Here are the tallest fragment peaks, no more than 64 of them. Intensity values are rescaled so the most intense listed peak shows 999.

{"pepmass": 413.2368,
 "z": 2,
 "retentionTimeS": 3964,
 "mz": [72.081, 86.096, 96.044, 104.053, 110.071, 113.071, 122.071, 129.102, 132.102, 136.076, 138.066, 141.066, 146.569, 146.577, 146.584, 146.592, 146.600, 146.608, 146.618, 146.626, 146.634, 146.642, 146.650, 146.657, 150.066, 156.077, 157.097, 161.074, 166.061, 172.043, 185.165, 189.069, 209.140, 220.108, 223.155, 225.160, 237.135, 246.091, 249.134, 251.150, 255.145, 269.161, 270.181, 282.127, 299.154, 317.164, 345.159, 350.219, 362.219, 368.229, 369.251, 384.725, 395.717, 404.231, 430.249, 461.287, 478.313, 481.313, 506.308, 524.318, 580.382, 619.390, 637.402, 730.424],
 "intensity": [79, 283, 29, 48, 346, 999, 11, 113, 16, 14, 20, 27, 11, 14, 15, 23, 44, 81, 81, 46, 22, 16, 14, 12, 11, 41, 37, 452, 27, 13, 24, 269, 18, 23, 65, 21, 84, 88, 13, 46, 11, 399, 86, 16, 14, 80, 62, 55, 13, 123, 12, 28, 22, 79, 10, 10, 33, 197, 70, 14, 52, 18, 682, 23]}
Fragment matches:
y1 +I	132.102
y2 +H	269.161
y3 +V	368.229
y4 +I	481.313
y5 +V	580.382
y6 +G	637.402
y7 2+ +M	384.725
b2 +GM	189.069
b3 +G	246.091
b4 +V	345.159
y2-H2O	251.150
y3-H2O	350.219
a2	161.074
a4	317.164
precursor-H2O 2+	404.231
internal-GV-CO	129.102
internal-GV	157.097
internal-VH-CO	209.140
internal-VH	237.135
internal-GVI	270.181
internal-GVIV	369.251
imm V	72.081
imm L/I	86.096
imm M	104.053
imm H	110.071
Putative peptide: GMGVIVHI 99%
Elemental formula: C37H64N10O9S; Error: +1.5 ppm; Intensity explained: 65%; Bonds covered: 7 of 7; Protein's organism: Homo sapiens

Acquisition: The sample originates from Homo sapiens. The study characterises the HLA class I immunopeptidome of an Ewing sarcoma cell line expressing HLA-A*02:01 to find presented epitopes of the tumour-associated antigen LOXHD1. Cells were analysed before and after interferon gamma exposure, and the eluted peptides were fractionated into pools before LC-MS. Conditions of this sample: run type: fraction series; strain: SK-N-MC expressing HLA-A*02:01; material: cells; health: Ewing sarcoma; treatment: interferon gamma; dose: 100 IU/mL; time: 24 h; extract: HLA class I peptides (bb7.2 immunoprecipitation); fraction: 3. No protease digestion was performed before the peptides were measured. How were the spectra acquired? On Orbitrap Fusion, using HCD.